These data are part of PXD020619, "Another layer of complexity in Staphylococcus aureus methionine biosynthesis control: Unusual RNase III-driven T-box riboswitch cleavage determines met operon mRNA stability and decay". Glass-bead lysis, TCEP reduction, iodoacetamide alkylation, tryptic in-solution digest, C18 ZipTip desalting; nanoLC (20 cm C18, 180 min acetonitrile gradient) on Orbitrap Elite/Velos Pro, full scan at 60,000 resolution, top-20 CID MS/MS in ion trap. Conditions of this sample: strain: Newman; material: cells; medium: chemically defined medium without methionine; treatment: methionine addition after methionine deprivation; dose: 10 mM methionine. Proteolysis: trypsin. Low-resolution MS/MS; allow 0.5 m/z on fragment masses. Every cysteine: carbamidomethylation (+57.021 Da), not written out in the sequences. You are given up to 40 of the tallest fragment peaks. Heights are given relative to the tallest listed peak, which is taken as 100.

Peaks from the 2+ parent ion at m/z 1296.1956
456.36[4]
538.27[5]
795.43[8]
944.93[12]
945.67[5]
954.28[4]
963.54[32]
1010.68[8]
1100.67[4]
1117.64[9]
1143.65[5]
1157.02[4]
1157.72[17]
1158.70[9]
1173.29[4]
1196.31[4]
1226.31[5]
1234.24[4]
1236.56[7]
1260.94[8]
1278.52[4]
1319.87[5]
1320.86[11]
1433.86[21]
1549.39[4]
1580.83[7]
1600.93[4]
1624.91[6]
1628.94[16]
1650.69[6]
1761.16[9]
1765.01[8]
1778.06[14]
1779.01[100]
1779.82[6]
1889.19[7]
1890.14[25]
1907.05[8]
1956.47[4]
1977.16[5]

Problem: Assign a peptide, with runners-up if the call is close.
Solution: VEETLIQPTFIYGHPTEISPLAK[+8.0142] - 0.99

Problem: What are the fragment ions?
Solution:
m/z 795.43: b7-H2O
m/z 944.93: y17-H2O^2+
m/z 954.28: y17^2+
m/z 963.54: y9
m/z 1010.68: y18^2+
m/z 1100.67: y10
m/z 1117.64: y20^2+
m/z 1157.72: y11
m/z 1158.70: b10
m/z 1173.29: y21-H2O^2+
m/z 1320.86: y12
m/z 1433.86: y13
m/z 1580.83: y14
m/z 1600.93: a14
m/z 1628.94: b14
m/z 1779.01: y16
m/z 1779.82: y16 13C
m/z 1889.19: y17-H2O
m/z 1890.14: y17-NH3
m/z 1907.05: y17

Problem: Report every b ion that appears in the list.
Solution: b10 and b14.

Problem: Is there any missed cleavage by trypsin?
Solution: It has none.

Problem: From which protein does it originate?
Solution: Lysine--tRNA ligase (lysS, Q53638), residues 371 to 393; the same sequence is also encoded elsewhere (other genes: 2).